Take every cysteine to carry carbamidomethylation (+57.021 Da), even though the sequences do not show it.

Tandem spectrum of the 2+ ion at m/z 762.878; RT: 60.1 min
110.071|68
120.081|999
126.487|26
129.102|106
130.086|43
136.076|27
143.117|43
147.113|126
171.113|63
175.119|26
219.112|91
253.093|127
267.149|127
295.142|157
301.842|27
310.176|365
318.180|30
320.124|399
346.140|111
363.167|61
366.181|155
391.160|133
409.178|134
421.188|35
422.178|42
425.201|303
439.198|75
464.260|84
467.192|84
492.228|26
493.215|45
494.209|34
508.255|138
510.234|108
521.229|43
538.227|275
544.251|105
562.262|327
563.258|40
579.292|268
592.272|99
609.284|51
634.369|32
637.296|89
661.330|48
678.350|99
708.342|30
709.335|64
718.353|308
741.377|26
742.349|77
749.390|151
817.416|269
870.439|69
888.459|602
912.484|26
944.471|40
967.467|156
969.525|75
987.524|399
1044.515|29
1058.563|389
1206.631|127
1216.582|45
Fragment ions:
m/z 147.113: y1+ +K
m/z 310.176: y2+ +Y
m/z 425.201: y3+ +N(+0.98)
m/z 562.262: y4+ +H
m/z 661.330: y5+ +V
m/z 718.353: y6+ +G
m/z 817.416: y7+ +V
m/z 888.459: y8+ +A
m/z 987.524: y9+ +V
m/z 1058.563: y10+ +A
m/z 320.124: b3+ +GDF
m/z 467.192: b4+ +F
m/z 538.227: b5+ +A
m/z 637.296: b6+ +V
m/z 708.342: b7+ +A
m/z 129.102: y1-H2O+
m/z 130.086: y1-NH3+
m/z 544.251: y4-H2O+
m/z 439.198: a4+
m/z 510.234: a5+
m/z 143.117: int AV-CO
m/z 171.113: int AV
m/z 219.112: int FA
m/z 253.093: int HN(+0.98)
m/z 267.149: int FF-CO
m/z 295.142: int FF
m/z 318.180: int FAV
m/z 366.181: int FFA
m/z 110.071: imm. H
m/z 120.081: imm. F
m/z 136.076: imm. Y
Candidates, best first: {"GDFFAVAVGVHN(+0.98)YK": "firm, 99%"}
Share of listed intensity explained: 72%; Species: Sordaria macrospora

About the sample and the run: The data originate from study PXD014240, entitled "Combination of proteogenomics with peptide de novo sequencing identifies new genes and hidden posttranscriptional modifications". Species of origin: Sordaria macrospora. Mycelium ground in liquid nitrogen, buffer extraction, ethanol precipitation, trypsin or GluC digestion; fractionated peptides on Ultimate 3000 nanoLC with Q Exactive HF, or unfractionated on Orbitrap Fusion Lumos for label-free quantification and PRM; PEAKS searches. Protease used: trypsin.